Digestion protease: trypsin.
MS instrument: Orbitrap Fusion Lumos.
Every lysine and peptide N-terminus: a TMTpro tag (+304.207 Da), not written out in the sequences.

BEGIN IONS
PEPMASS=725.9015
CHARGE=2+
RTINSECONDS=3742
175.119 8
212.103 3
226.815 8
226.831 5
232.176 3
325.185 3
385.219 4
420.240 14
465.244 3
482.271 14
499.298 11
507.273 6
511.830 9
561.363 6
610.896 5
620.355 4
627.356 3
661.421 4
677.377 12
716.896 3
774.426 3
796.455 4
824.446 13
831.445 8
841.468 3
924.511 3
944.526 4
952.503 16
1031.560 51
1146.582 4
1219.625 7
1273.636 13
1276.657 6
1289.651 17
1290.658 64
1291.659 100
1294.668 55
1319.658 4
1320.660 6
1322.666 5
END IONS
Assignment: DSLGFQPNLR (prob. 0.99)
Mods: only the fixed ones
Chemical formula: C58[13C]7H104N16[15N]2O19
Monoisotopic mass: 1449.7901 Da
Precursor mass error: -1.1 ppm
Share of listed intensity explained: 37%
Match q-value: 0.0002
Observed mass: 1449.788 Da
Annotation:
y9: 1031.560
b6: 952.503
y4-NH3: 482.271
b1: 420.240
b5: 824.446
b4: 677.377
y4: 499.298
y1: 175.119
y7: 831.445
b2: 507.273
b3: 620.355
a5: 796.455
y8: 944.526
b8-NH3: 1146.582
y3-NH3: 385.219
a6: 924.511
y6: 774.426
internal PNL: 325.185
y5: 627.356
prec-H2O++: 716.896